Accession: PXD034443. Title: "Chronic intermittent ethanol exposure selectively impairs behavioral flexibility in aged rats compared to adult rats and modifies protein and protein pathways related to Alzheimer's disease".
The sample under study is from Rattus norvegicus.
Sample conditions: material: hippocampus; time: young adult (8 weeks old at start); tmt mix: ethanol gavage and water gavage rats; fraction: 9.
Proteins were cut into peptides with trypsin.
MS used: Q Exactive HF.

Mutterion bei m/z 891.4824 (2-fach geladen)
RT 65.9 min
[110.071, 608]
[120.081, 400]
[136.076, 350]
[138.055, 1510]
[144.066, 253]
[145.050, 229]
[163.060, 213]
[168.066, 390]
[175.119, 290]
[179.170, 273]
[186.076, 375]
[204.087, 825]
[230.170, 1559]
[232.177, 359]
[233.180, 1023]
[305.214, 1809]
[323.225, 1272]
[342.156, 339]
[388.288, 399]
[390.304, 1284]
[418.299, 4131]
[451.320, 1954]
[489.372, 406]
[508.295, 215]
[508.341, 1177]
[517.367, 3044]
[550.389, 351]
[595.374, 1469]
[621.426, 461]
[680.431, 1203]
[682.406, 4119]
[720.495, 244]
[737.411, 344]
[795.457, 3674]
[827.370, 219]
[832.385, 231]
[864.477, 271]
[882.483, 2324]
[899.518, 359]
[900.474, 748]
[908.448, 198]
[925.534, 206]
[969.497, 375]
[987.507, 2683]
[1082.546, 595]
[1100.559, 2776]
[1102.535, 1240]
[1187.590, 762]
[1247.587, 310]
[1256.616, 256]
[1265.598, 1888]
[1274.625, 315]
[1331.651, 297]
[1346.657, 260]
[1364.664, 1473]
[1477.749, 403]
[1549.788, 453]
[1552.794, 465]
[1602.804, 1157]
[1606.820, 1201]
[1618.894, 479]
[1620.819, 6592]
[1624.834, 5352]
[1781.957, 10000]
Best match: (tmtpro)-LVYDSW(diox)SSGK(tmtpro) (90%)
Calculated monoisotopic mass: 1780.9493 Da; Error: +0.6 ppm; Bond coverage: 9 of 9; Measured neutral mass: 1780.950 Da
Marked peaks:
ion	m/z
immonium Y	136.076
tag ion	305.214
a1	390.304
b1	418.299
y1	451.320
a2	489.372
y2	508.341
b2	517.367
y3	595.374
b3	680.431
y4	682.406
b4	795.457
b5-18	864.477
b5	882.483
y5	900.474
y6-18	969.497
y6	987.507
b6-18	1082.546
b6	1100.559
y7	1102.535
b7	1187.590
y8-18	1247.587
b8-18	1256.616
y8	1265.598
b8	1274.625
b9	1331.651
y9-18	1346.657
y9	1364.664
parent	1781.957